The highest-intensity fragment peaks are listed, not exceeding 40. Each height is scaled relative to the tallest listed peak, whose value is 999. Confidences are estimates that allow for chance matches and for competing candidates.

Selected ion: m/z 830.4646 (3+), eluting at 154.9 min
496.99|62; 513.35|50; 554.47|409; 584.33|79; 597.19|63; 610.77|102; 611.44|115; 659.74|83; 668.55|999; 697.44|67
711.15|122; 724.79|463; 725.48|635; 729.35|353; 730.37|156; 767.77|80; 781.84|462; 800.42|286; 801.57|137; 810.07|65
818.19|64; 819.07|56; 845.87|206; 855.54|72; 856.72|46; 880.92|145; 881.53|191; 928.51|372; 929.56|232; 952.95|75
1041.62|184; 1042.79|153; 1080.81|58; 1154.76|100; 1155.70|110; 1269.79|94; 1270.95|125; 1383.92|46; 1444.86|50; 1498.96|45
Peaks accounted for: y5+ 729.35 | y6+ 800.42 | y7+ 928.51 | y8+ 1041.62 | y9+ 1154.76 | y10+ 1269.79 | y13++ 818.19 | b3+ 513.35 | b4+ 584.33 | b5+ 697.44 | b7+ 855.54 | b8++ 496.99 | b9++ 554.47 | b10++ 610.77 | b11++ 668.55 | b12++ 724.79 | b13++ 781.84 | b14++ 845.87 | b15++ 880.92 | b11-H2O++ or y17+++ 659.74 | y5+ isotope 730.37 | y6+ isotope 801.57 | b7+ isotope 856.72 | y8+ isotope 1042.79
Proposed peptide: [TMT6plex]-ALVAIGTHDLDLIQAPFFYR (99%)
Molecular formula: C115[13C]4H182N27[15N]O30; Error: +1.5 ppm; Explained intensity: 71%; Bond coverage: 12 of 19; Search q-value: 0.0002; Species: Paratrimastix pyriformis; Measured neutral mass: 2488.372 Da; Order not shown by the fragments: A1-V3, G6-T7, P16-R20

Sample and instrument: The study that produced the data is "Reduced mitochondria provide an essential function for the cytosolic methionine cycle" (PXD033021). Source species: Paratrimastix pyriformis. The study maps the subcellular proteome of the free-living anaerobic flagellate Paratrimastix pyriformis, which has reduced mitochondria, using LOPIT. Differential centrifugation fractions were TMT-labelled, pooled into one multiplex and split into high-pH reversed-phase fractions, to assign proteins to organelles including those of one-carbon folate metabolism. Recorded for this sample: material: cells; tmt channels: differential centrifugation subcellular fractions (LOPIT). The peptides result from digestion with trypsin. Precursors were fragmented using CID; instrument: Orbitrap Fusion. Fragments were measured at unit resolution, so match them within 0.5 m/z.